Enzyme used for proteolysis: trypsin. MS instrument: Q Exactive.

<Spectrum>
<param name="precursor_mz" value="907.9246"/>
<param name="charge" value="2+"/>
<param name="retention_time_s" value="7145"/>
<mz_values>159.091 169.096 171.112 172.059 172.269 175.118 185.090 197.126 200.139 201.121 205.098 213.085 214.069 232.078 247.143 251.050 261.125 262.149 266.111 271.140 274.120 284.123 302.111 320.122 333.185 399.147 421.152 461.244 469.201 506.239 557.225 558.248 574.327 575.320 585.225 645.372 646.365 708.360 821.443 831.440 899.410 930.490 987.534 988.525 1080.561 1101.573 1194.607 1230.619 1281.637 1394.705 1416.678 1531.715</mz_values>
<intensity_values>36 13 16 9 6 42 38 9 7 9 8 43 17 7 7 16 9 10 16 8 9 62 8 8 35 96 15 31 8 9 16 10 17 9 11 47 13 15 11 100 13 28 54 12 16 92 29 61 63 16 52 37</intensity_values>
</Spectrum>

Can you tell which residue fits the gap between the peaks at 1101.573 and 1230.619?
Subtraction gives 129.046, which matches the residue mass of glutamate (E) (129.043).

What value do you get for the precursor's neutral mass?
The m/z less the proton mass (1.00728), all multiplied by 2, is 1813.835 Da.

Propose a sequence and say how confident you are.
DPADWENGVWALQASR (99%)

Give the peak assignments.
175.12 = y1+ | 262.15 = y2+ | 333.19 = y3+ | 461.24 = y4+ | 574.33 = y5+ | 831.44 = y7+ | 987.53 = y9+ | 1101.57 = y10+ | 1230.62 = y11+ | 1416.68 = y12+ | 1531.72 = y13+ | 213.09 = b2+ | 284.12 = b3+ | 399.15 = b4+ | 585.23 = b5+ | 266.11 = b3-H2O+ | 185.09 = a2+ | 899.41 = precursor-NH3++ | 169.10 = internal-PA | 271.14 = internal-NGV | 302.11 = internal-DW | 159.09 = imm(W)